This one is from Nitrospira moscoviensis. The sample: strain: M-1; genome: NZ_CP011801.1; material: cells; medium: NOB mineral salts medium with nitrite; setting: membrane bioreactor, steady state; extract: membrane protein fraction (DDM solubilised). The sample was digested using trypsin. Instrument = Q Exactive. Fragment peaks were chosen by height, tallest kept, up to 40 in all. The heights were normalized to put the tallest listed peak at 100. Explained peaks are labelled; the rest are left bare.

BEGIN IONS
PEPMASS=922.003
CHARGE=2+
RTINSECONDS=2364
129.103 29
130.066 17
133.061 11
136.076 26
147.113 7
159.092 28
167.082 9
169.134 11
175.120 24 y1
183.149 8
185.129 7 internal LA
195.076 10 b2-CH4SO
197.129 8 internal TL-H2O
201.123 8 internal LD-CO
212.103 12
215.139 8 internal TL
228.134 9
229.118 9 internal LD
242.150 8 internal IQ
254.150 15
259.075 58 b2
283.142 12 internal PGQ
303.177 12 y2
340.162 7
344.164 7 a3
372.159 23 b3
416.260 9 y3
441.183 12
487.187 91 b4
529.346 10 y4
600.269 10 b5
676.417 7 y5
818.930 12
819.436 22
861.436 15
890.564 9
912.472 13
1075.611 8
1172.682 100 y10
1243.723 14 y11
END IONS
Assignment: (-17.03)-QM(+15.99)LDLAPGQTLFLIQR
Confidence: fairly high, 90%
Mods: cyclisation to pyroglutamate on the N-terminus and oxidation on M2
Chemical formula: C83H135N21O24S
Monoisotopic mass: 1841.9710 Da
Explained intensity: 61%
From protein: Uncharacterized protein (NITMOv2_3176, A0A0K2GF38)
Location: 463-478
Neutral mass: 1841.991 Da
Residues whose order the peaks leave open: Q1-M2, P7-L11